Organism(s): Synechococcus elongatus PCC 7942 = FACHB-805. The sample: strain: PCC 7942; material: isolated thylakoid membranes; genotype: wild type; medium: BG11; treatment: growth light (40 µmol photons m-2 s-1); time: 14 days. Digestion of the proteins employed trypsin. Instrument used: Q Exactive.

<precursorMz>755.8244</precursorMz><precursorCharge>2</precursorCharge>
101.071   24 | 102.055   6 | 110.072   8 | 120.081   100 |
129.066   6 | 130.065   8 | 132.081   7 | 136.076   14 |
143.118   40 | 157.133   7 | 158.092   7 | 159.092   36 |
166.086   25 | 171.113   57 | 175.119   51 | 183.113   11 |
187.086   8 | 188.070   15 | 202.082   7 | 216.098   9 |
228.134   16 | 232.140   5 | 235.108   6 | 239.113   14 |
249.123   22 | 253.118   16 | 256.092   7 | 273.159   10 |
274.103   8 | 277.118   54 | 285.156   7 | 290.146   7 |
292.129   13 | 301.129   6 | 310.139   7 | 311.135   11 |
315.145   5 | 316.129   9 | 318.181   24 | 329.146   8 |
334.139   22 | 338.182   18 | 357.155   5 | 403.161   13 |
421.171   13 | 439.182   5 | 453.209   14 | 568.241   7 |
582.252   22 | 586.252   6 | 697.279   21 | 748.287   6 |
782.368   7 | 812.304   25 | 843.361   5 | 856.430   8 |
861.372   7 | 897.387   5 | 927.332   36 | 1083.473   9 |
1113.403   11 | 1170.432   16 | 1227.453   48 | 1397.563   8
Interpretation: LGLGGWDDDEYDR (0.99)
Theoretical neutral mass: 1509.6372 Da
Bond coverage: 12 of 12
Protein match: PRC-barrel domain-containing protein (Synpcc7942_2044, Q31LJ5)
Neutral mass: 1509.634 Da
Order not shown by the fragments: none
Peaks accounted for: immonium E = 102.055; immonium Y = 136.076; a2 = 143.118; y1-NH3 = 158.092; immonium W = 159.092; b2 = 171.113; y1 = 175.119; internal GLG = 228.134; internal GLGG = 285.156; y2 = 290.146; internal GGW = 301.129; y3 = 453.209; y4 = 582.252; y5 = 697.279; y6 = 812.304; y7 = 927.332; y8 = 1113.403; y9 = 1170.432; y10 = 1227.453; y12 = 1397.563